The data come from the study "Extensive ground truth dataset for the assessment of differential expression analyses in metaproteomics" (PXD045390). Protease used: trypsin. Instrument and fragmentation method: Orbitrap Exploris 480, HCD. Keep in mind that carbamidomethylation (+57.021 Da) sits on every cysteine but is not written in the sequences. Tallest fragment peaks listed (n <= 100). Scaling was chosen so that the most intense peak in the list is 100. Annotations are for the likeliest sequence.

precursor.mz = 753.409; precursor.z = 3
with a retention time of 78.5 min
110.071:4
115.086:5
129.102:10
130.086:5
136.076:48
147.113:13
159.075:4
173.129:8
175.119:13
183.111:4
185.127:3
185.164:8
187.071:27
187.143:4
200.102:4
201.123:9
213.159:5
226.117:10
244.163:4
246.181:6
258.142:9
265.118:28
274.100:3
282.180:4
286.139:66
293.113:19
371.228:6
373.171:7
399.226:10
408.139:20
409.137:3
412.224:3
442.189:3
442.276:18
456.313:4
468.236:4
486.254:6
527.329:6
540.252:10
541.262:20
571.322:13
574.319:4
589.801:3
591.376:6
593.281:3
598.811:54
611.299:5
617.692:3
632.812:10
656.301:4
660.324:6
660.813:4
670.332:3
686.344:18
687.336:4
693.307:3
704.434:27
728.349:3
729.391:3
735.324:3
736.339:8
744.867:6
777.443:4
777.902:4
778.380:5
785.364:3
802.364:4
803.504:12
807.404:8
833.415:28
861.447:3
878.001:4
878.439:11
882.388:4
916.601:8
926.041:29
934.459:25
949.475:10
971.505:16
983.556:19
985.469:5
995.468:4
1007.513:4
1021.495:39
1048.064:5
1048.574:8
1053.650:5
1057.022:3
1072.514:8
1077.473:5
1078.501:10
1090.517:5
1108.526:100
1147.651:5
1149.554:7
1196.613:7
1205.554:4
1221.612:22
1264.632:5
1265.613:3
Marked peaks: 147.113 is y1 +K, 246.181 is y2 +V, 704.434 is y6, 803.504 is y7 +V, 916.601 is y8 +L, 1053.650 is y9 +H, 527.329 is y9^2, 591.376 is y10^2 +K, 777.443 is y13^2 +EKD, 926.041 is y16^2 +PTV, 617.692 is y16^3, 983.556 is y17^2 +D, 1048.064 is y18^2 +E, 293.113 is b2 +YE, 408.139 is b3 +D, 1077.473 is b9, 1205.554 is b10 +K, 728.349 is b12^2 +HL, 777.902 is b13^2 +V, 129.102 is y1-H2O, 130.086 is y1-NH3, 265.118 is a2, 373.171 is int EKD, 110.071 is imm(H), 136.076 is imm(Y), 1048.574 is y18^2 13C
ID: YEDPTVEKDKHLVPFTIVK - 99%
Calculated monoisotopic mass: 2257.1994 Da
Explained intensity: 28%
Bonds covered: 11 of 18
Neutral mass: 2257.205 Da
Residues the ladder does not order: P4-V6, E7-D9, P14-I17
Apparently also in the isolation window: GEVISSTFDEPAVR [z=2] - 175.119 is y1, 187.071 is b2, 286.139 is b3, 399.226 is b4, 442.276 is y4, 486.254 is b5, 571.322 is y5, 686.344 is y6, 833.415 is y7, 934.459 is y8, 1021.495 is y9, 1108.526 is y10, 1221.612 is y11